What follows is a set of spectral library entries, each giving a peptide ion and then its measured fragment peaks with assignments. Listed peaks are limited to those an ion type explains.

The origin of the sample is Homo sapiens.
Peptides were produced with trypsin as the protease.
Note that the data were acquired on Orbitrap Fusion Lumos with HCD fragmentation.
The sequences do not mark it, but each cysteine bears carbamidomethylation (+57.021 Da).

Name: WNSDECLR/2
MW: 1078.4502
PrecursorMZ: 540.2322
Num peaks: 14
133.043 71 Imm-C(cam)
159.092 731 Imm-W
175.119 364 y1
284.103 422 b2-NH3
288.203 89 y2
301.129 98 b2
448.234 307 y3
559.265 89 y4-H2O
577.276 417 y4
692.303 331 y5
761.326 76 y6-H2O
779.335 999 y6
876.352 203 y7-NH3
893.378 870 y7
Estimated probability: 99%

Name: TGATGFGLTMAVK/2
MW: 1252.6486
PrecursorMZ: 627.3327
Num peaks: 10
129.102 264 y1-H2O
147.113 234 y1
159.076 645 b2
212.103 634 b3-H2O
230.113 430 b3
549.306 262 y5
719.412 808 y7
866.480 433 y8
923.501 999 y9
1024.550 700 y10
Estimated probability: 99%